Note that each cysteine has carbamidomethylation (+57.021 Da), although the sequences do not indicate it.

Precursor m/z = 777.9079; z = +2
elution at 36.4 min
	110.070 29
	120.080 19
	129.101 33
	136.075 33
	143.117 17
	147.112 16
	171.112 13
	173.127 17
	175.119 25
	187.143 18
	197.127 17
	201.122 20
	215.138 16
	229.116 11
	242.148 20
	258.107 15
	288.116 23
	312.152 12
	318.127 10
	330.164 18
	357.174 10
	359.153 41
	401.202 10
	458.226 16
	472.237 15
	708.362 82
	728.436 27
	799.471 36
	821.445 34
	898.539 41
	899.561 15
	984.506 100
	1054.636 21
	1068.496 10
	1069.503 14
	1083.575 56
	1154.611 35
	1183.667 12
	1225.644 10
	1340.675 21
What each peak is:
175.12 → y1+ +R
708.36 → y6+
821.45 → y7+ +I
984.51 → y8+ +Y
1083.58 → y9+ +V
1154.61 → y10+ +A
1225.64 → y11+ +A
1340.68 → y12+ +D
215.14 → b2+ +IT
330.16 → b3+ +D
401.20 → b4+ +A
472.24 → b5+ +A
197.13 → b2-H2O+
312.15 → b3-H2O+
187.14 → a2+
143.12 → AV-CO internal
171.11 → AV internal
258.11 → DAA internal
288.12 → TDA internal
357.17 → DAAV internal
359.15 → TDAA internal
136.08 → imm Y
Proposed peptides: {"ITDAAVYIPVSYSR": "confident, 99%"}
PTMs: none
Chemical formula: C71H111N17O22
Calculated monoisotopic mass: 1553.8090 Da
Matched intensity: 63%
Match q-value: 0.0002
Precursor neutral mass: 1553.801 Da
Further peaks fit a co-eluting peptide: AAVEEGVVAGGGVALVR, charge 2, m/z 777.43; its peaks: b3+ 242.15, y8+ 728.44, y9+ 799.47, y10+ 898.54, y12+ 1054.64, y13+ 1183.67

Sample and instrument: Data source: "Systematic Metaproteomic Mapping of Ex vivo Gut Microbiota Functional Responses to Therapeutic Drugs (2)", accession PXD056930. Ex vivo fecal microbiota cultured with drugs; proteins trypsin-digested; label-free nanoLC-MS/MS on C18 tip column, 1 h gradient, Orbitrap Exploris 480, DDA top-15 HCD. Conditions of this sample: organism: human gut metagenome; material: feces (ex vivo cultured gut microbiota). enzyme=trypsin. Spectra from Orbitrap Exploris 480, fragmentation method HCD.